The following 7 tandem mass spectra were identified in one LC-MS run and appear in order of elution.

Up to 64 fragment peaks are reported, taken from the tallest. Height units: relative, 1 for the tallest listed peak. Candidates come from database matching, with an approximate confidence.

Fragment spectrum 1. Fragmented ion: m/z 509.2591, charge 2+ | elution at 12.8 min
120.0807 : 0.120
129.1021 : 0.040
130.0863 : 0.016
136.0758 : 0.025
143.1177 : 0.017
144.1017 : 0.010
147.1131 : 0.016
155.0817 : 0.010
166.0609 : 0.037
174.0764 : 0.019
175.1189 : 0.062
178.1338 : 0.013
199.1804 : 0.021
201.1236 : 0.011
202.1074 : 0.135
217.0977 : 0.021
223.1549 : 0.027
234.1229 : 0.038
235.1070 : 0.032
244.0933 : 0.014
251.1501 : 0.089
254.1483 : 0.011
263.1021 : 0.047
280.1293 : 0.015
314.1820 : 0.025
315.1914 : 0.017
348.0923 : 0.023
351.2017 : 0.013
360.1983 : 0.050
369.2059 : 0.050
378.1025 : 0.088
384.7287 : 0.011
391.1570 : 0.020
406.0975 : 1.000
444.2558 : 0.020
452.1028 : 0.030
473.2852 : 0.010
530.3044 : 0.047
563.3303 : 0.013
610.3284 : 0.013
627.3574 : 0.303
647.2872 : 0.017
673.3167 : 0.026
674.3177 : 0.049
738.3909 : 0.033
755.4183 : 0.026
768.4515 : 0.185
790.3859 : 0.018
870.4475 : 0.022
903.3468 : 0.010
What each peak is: 175.1189 y1 +R; 360.1983 y3 +GQ; 473.2852 y4 +L; 530.3044 y5 +G; 627.3574 y6 +P; 314.1820 y6++; 755.4183 y7 +Q; 870.4475 y8 +D; 263.1021 b2 +FD; 391.1570 b3 +Q; 610.3284 y6-NH3; 738.3909 y7-NH3; 235.1070 a2; 120.0807 immonium F
Sequences that fit:
- FDQPGLGQR: 99%
Precursor error: -0.3 ppm
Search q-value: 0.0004

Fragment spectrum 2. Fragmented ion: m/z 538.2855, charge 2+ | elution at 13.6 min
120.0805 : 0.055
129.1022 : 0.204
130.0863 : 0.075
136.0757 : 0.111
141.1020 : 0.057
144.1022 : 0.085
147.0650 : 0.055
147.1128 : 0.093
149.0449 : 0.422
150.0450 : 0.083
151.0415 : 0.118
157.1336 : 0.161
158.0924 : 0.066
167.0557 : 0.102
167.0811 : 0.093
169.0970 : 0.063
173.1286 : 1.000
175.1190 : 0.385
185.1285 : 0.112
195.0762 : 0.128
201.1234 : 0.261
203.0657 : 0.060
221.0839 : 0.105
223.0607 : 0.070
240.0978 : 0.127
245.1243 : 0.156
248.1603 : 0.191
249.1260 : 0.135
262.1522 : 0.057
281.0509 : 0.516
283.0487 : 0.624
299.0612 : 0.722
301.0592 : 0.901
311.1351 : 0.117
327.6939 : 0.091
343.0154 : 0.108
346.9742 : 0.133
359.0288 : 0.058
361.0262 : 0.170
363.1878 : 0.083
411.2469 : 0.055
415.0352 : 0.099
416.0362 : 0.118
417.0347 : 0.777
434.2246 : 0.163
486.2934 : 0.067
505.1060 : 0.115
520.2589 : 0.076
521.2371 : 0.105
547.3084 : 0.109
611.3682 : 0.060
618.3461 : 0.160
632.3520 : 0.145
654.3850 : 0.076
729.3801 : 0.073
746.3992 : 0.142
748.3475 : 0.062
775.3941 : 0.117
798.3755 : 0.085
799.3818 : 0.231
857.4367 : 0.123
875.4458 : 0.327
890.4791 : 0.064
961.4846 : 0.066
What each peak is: 147.1128 y1 +K; 248.1603 y2 +T; 363.1878 y3 +D; 434.2246 y4 +A; 547.3084 y5 +L; 618.3461 y6 +A; 746.3992 y7 +Q; 875.4458 y8 +E; 201.1234 b2 +TV; 129.1022 y1-H2O; 130.0863 y1-NH3; 729.3801 y7-NH3; 857.4367 y8-H2O; 173.1286 a2
Sequences that fit:
- TVEQALADTK: 99%
Precursor error: +0.7 ppm
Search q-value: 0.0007

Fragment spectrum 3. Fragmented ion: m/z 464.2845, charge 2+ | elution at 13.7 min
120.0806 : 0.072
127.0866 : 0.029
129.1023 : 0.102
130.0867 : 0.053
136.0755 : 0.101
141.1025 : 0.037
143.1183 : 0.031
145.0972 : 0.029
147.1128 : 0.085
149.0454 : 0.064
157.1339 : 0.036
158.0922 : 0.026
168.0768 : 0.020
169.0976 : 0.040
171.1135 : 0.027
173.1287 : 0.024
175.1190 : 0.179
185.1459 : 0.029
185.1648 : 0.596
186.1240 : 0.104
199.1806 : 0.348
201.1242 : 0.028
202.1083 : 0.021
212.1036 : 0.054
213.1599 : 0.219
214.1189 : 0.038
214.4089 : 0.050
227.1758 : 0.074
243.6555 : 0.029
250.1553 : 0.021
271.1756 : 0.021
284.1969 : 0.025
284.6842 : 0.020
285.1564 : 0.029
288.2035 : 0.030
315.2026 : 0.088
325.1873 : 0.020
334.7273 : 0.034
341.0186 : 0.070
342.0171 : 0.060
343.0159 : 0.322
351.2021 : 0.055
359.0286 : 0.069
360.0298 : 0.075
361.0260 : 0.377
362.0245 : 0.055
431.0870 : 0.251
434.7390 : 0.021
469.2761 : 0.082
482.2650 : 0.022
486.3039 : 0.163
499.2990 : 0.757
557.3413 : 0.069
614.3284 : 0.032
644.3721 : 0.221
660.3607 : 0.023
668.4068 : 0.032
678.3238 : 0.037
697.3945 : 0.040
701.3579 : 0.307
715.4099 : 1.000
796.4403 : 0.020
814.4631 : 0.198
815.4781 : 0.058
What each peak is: 175.1190 y1 +R; 288.2035 y2 +L; 486.3039 y4 +PT; 243.6555 y4++; 557.3413 y5 +A; 644.3721 y6 +S; 715.4099 y7 +A; 213.1599 b2 +IV; 284.1969 b3 +A; 158.0922 y1-NH3; 271.1756 y2-NH3; 469.2761 y4-NH3; 697.3945 y7-H2O; 185.1648 a2
Sequences that fit:
- IVASAPTLR: 99%
Precursor error: -0.5 ppm
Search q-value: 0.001

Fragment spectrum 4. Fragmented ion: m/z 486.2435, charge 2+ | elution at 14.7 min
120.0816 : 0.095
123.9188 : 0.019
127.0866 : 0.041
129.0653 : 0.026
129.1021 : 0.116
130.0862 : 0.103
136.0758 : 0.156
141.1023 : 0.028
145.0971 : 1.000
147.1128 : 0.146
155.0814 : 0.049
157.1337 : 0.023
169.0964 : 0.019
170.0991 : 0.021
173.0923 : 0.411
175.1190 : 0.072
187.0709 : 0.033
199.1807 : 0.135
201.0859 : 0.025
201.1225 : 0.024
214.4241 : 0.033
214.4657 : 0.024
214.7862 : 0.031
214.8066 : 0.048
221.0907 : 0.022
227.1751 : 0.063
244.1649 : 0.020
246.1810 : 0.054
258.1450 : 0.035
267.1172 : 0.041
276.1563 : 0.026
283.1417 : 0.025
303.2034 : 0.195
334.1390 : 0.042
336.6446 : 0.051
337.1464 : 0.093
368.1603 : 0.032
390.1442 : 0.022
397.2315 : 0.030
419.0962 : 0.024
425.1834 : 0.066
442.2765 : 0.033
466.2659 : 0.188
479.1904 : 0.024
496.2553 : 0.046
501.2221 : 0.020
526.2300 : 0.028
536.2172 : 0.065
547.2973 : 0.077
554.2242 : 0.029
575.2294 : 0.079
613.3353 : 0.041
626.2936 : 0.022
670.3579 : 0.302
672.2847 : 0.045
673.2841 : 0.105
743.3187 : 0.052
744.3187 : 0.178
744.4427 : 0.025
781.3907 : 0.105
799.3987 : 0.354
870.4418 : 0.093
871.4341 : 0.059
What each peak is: 147.1128 y1 +K; 246.1810 y2 +V; 303.2034 y3 +G; 466.2659 y4 +Y; 613.3353 y5 +F; 670.3579 y6 +G; 799.3987 y7 +E; 870.4418 y8 +A; 173.0923 b2 +TA; 129.1021 y1-H2O; 130.0862 y1-NH3; 781.3907 y7-H2O; 155.0814 b2-H2O; 145.0971 a2; 187.0709 internal-EG; 201.0859 internal-AE; 221.0907 internal-YG; 334.1390 internal-EGF; 368.1603 internal-GFY; 425.1834 internal-GFYG; 120.0816 immonium F; 136.0758 immonium Y
Sequences that fit:
- TAEGFYGVK: 99%
Precursor error: -3.7 ppm
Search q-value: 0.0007

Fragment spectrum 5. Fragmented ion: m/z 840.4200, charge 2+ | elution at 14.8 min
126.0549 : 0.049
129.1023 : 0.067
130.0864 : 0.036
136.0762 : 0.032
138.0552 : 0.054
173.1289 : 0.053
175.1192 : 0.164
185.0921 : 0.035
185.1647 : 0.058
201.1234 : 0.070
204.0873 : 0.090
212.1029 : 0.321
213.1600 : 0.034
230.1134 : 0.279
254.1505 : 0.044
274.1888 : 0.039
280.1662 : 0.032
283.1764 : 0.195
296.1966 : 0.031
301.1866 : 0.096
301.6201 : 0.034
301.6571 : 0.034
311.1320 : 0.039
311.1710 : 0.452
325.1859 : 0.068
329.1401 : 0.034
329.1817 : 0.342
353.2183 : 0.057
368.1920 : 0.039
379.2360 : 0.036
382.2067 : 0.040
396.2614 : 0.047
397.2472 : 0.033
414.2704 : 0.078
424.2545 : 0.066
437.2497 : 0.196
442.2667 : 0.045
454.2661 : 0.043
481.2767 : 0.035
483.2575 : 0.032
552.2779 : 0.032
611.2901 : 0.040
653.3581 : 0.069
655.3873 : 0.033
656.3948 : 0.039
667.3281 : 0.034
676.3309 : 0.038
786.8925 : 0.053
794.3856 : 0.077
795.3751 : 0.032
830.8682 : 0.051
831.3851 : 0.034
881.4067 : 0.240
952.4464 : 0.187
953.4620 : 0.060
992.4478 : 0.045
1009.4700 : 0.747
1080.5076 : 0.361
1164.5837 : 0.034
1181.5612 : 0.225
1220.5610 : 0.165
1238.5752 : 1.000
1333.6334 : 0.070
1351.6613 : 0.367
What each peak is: 175.1192 y1 +R; 274.1888 y2 +V; 437.2497 y3 +Y; 552.2779 y4 +D; 794.3856 y6 +NQ; 881.4067 y7 +S; 952.4464 y8 +A; 1009.4700 y9 +G; 1080.5076 y10 +A; 1181.5612 y11 +T; 1238.5752 y12 +G; 1351.6613 y13 +I; 676.3309 y13++; 230.1134 b3 +GAT; 329.1817 b4 +V; 442.2667 b5 +I; 992.4478 y9-NH3; 1220.5610 y12-H2O; 667.3281 y13-H2O++; 212.1029 b3-H2O; 311.1710 b4-H2O; 424.2545 b5-H2O; 481.2767 b6-H2O; 653.3581 b8-H2O; 301.1866 a4; 414.2704 a5; 173.1289 internal-TV-CO; 185.1647 internal-VI-CO; 201.1234 internal-TV; 213.1600 internal-VI; 136.0762 immonium Y
Sequences that fit:
- GATVIGTAGASNQDYVR: 99%
Precursor error: -1.2 ppm
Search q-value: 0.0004

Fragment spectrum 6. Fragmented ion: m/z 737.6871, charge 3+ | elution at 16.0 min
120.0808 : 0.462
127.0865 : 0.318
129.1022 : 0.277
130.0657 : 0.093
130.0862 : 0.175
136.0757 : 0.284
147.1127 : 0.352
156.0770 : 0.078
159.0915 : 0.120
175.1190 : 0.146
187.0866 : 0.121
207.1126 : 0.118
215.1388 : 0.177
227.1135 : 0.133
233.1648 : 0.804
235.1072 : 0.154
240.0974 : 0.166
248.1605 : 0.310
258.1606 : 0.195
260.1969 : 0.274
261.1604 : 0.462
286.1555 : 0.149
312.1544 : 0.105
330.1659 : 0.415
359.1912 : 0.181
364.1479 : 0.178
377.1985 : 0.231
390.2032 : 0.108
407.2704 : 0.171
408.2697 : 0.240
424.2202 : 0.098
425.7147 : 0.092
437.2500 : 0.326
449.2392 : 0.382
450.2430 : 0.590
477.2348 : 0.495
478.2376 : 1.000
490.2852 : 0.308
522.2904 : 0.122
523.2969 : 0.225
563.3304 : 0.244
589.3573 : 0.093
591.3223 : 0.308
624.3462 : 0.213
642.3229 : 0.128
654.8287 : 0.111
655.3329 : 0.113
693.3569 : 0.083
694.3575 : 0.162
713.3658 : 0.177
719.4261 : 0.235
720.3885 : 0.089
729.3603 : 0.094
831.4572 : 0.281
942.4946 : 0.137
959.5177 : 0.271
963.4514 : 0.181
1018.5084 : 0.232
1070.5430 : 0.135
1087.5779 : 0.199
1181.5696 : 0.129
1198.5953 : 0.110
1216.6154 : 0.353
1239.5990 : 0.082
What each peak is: 147.1127 y1 +K; 424.2202 y4 +GGY; 642.3229 y6 +AF; 713.3658 y7 +A; 425.7147 y8++ +H; 1018.5084 y10 +PA; 1181.5696 y11 +Y; 963.4514 y17++; 286.1555 b2 +VW; 129.1022 y1-H2O; 130.0862 y1-NH3; 258.1606 a2; 120.0808 immonium F; 136.0757 immonium Y; 159.0915 immonium W
Sequences that fit:
- VWTNTYHQYPAHAAFGGYK: 90%
Precursor error: +2.8 ppm
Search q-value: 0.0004

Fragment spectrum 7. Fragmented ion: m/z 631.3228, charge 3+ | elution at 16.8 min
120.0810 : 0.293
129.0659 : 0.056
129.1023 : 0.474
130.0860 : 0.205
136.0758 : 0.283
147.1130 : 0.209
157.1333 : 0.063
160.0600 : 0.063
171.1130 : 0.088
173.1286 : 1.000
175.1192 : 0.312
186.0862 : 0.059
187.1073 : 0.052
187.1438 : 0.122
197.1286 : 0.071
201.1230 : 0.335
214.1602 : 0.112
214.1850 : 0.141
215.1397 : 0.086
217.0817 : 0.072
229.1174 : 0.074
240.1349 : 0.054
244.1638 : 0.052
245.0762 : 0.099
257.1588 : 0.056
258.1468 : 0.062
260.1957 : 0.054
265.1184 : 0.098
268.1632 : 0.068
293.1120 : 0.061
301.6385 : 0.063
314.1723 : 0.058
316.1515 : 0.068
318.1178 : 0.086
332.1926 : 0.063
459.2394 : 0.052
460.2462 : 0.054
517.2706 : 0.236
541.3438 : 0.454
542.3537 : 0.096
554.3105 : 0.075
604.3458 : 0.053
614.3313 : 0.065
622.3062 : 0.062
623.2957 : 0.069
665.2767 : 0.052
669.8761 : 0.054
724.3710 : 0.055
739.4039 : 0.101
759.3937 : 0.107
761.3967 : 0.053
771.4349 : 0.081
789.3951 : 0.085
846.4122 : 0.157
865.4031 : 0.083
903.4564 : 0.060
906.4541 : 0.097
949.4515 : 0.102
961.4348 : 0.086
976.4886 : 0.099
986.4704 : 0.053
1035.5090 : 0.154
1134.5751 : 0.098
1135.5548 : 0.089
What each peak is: 147.1130 y1 +K; 332.1926 y3 +GQ; 460.2462 y4 +Q; 517.2706 y5 +G; 759.3937 y7 +EI; 906.4541 y8 +F; 1035.5090 y9 +E; 1134.5751 y10 +V; 724.3710 y13++ +GQK; 846.4122 y15++ +DE; 201.1230 b2 +SL; 316.1515 b3 +D; 986.4704 b9; 129.1023 y1-H2O; 130.0860 y1-NH3; 257.1588 y2-H2O; 258.1468 y2-NH3; 623.2957 b11-NH3++; 173.1286 a2; 171.1130 internal-IG; 186.0862 internal-GQ; 217.0817 internal-DE-CO; 229.1174 internal-LD; 245.0762 internal-DE; 120.0810 immonium F
Sequences that fit:
- SLDEGQKVEFEIGQGQK: 90%
Precursor error: +7.5 ppm
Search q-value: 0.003

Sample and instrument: Proteolytic enzyme: trypsin. The spectra come from Q Exactive HF, and fragmentation was by HCD.